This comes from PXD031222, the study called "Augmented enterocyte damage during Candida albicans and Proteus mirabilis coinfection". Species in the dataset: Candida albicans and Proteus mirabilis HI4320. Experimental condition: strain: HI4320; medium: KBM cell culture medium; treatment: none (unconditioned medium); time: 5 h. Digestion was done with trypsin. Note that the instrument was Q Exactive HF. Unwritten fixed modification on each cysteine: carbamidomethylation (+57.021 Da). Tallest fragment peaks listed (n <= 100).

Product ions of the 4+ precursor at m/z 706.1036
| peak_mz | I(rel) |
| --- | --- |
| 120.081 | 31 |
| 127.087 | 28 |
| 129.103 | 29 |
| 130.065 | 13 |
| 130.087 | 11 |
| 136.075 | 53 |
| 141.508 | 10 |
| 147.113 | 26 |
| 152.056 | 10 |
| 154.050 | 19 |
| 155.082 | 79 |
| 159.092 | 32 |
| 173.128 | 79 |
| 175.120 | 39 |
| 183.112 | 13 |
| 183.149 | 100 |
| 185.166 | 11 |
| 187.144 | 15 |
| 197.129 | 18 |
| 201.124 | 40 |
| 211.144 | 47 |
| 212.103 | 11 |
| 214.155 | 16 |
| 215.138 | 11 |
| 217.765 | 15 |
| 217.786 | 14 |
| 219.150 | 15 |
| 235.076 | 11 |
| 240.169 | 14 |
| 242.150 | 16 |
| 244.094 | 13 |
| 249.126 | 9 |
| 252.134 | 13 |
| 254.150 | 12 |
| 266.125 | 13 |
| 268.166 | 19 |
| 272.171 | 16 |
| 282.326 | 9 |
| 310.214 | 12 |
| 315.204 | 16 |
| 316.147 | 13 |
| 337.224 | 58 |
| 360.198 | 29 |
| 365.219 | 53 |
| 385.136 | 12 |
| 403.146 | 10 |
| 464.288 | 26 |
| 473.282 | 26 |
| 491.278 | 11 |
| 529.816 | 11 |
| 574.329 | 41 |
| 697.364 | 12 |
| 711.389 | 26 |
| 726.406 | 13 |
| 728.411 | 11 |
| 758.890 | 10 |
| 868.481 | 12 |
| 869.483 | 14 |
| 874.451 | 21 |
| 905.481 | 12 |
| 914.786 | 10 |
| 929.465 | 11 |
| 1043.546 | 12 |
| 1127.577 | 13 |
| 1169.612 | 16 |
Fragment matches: y1 +R 175.120; y3 +GQ 360.198; y4 +L 473.282; y5 +T 574.329; y6 +H 711.389; y7 +Y 874.451; b2 +PG 155.082; b3 +P 252.134; b4 +I 365.219; b5 +V 464.288; a2 127.087; a4 337.224; GPI internal 268.166; PIV internal 310.214; TVD internal 316.147; DGET internal 403.146; Imm-Y 136.075
Potential peptides:
1. PGPIVTVDGETIGEHQGLM[+15.9949]YHTLGQR (confidence 0.90)
Precursor mass error: -0.4 ppm
Intensity explained: 38%
Bonds covered: 10 of 25
From protein: tRNA-specific 2-thiouridylase MnmA (mnmA, B4EVG2)
Taxon: Proteus mirabilis
Precursor neutral mass: 2820.385 Da
Order not shown by the fragments: P1-G2, T6-M19, G24-Q25